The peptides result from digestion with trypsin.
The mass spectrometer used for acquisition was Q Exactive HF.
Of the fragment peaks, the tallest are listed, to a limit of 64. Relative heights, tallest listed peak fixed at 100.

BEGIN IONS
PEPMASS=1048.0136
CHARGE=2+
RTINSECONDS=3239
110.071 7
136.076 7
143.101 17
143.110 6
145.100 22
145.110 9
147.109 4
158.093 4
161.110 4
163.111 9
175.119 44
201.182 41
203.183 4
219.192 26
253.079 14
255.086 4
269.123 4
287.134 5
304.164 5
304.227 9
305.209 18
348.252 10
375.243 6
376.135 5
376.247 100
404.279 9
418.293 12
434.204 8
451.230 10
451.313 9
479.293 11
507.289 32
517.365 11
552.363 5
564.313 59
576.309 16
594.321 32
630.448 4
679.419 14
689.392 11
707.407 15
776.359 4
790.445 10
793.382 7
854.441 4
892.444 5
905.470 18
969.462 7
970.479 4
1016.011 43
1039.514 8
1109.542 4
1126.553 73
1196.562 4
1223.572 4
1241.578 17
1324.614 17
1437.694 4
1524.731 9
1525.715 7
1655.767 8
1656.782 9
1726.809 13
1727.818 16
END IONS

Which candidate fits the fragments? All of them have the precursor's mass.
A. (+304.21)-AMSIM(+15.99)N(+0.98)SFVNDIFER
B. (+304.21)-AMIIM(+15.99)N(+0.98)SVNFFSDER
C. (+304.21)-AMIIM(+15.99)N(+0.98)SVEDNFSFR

The answer is A.

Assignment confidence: 0.99
What each peak is:
158.09	y1-17
175.12	y1
287.13	y2-17
304.16	y2
305.21	cleaved tag
348.25	a1
376.25	b1
434.20	y3-17
451.23	y3
479.29	a2
507.29	b2
564.31	y4
576.31	b3-18
594.32	b3
689.39	b4-18
707.41	b4
776.36	y6-17
790.45	b5-64
793.38	y6
854.44	b5
892.44	y7
905.47	b6-64
969.46	b6
1016.01	prec-64(2+)
1039.51	y8
1126.55	y9
1223.57	y10-18
1241.58	y10
1324.61	y11-64
1437.69	y12-64
1524.73	y13-64
1655.77	y14-64
1656.78	y14-64 isotope